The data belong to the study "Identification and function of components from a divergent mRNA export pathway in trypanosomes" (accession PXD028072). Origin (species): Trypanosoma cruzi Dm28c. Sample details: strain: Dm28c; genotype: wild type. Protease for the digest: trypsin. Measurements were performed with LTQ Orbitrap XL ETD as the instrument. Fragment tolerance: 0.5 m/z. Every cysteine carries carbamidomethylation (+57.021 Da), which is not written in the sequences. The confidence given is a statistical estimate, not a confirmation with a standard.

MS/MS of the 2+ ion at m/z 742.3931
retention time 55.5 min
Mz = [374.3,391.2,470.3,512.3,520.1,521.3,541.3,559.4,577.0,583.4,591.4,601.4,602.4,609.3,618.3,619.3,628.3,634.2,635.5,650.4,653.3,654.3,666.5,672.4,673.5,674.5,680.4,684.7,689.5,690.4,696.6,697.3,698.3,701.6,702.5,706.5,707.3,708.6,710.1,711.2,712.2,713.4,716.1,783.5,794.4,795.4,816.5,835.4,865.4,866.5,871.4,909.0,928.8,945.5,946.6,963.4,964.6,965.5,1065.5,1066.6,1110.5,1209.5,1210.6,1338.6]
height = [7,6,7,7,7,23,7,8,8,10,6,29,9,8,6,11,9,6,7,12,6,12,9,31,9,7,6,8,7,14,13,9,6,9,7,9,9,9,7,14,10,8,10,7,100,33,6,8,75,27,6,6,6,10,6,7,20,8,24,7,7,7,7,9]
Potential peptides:
* ASFITVAGSEFVQK: 99%
Modifications: none | Formula: C68H106N16O21 | Error: -0.1 ppm | Share of listed intensity explained: 62% | Bond coverage: 8 of 13 | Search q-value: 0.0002 | Protein: Putative proteasome regulatory ATPase subunit 3 (TCDM_05854, V5BHV6) | Residues: 12-25 | Species: Trypanosoma cruzi
Identified fragments:
mz,ion
374.3,y3
521.3,y4
650.4,y5
794.4,y7
865.4,y8
964.6,y9
1065.5,y10
619.3,b6
690.4,b7
963.4,b10
1110.5,b11
1209.5,b12
654.3,y12-H2O(2+)
601.4,b6-H2O
672.4,b7-H2O
816.5,b9-H2O
945.5,b10-H2O
391.2,a4
591.4,a6
602.4,b6-H2O isotope
673.5,b7-H2O isotope
795.4,y7 isotope
866.5,y8 isotope
965.5,y9 isotope
1066.6,y10 isotope